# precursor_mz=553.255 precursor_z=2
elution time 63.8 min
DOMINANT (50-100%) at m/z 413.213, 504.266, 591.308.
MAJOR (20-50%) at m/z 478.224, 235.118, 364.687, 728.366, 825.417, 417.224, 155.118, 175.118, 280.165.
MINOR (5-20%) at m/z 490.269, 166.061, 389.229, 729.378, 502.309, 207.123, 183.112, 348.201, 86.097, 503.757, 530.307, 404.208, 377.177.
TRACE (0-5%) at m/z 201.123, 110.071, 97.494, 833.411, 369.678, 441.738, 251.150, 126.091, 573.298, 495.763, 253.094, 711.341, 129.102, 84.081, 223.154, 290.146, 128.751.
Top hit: S(ph)IPHITSDR
Confidence: 99%
Chemical formula: C43H73N14O18P | Monoisotopic mass: 1104.4965 Da | Intensity explained: 84% | Bond coverage: 7 of 8 | Precursor neutral mass: 1104.495 Da | Stretches of unproven order: S1-I2
Ion assignments: 86.097 -> Imm-L/I, 110.071 -> Imm-H, 175.118 -> y1, 183.112 -> b2-98, 207.123 -> internal-PH-28, 223.154 -> internal-HI-28, 235.118 -> internal-PH, 251.150 -> internal-HI, 253.094 -> a2, 280.165 -> b3-98, 290.146 -> y2, 348.201 -> internal-IPH, 364.687 -> y6^2, 377.177 -> y3, 404.208 -> y7-18^2, 413.213 -> y7^2, 417.224 -> b4-98, 478.224 -> y4, 504.266 -> p-98^2, 530.307 -> b5-98, 573.298 -> y5-18, 591.308 -> y5, 711.341 -> y6-17, 728.366 -> y6, 825.417 -> y7, 833.411 -> b8-98

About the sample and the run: Species listed for the study: Macaca mulatta and Rattus norvegicus. Sample conditions: material: dorsolateral prefrontal cortex; time: 15.5 years of age; age group: young; extract: heat-stable fraction, TiO2 phosphopeptide enrichment. Digestion was done with trypsin. Spectra were acquired on Q Exactive.